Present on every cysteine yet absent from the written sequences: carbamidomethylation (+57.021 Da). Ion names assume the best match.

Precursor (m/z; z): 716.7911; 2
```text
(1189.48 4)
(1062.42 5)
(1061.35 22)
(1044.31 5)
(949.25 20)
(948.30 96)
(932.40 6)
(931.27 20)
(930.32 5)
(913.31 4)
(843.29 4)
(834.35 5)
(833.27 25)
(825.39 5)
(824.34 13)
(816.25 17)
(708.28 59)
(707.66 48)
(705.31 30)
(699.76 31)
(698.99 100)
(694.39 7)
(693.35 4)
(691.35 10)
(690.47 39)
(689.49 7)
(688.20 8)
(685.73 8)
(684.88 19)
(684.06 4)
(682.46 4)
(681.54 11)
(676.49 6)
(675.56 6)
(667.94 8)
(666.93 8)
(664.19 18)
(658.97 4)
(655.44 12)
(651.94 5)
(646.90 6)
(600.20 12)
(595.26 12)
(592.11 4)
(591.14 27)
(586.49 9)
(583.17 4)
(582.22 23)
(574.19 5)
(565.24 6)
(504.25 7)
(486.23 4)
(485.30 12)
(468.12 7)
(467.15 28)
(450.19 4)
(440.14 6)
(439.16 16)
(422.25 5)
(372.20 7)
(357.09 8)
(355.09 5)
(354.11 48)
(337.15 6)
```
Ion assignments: 354.11 (b3-H2O) | 357.09 (y3) | 372.20 (b3) | 467.15 (b4-H2O) | 485.30 (b4) | 504.25 (y4) | 574.19 (y5-NH3) | 582.22 (b5-H2O) | 591.14 (y5) | 592.11 (y5+i) | 595.26 (y10²⁺) | 600.20 (b5) | 664.19 (b11²⁺) | 688.20 (y6-NH3) | 705.31 (y6) | 707.66 (p-H2O²⁺) | 816.25 (y7-NH3) | 824.34 (b7-H2O) | 833.27 (y7) | 834.35 (y7+i) | 930.32 (y8-H2O) | 931.27 (y8-NH3) | 932.40 (y8-NH3+i) | 948.30 (y8) | 949.25 (y8+i) | 1044.31 (y9-NH3) | 1061.35 (y9) | 1062.42 (y9+i) | 1189.48 (y10)
Best match: ENQIDQNSM[Oxidation]HNS, confident
Molecular formula: C54H85N19O25S
Calculated monoisotopic mass: 1431.5685 Da
Bond coverage: 9 of 11
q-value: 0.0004
Measured neutral mass: 1431.568 Da
Order taken from the database: E1-N2, H10-N11

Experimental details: Conditions of this sample: run type: standard; material: synthetic tryptic peptide pool. Acquisition: CID on Orbitrap Fusion ETD. Fragment tolerance: 0.5 m/z. The sample consists of synthetic peptides.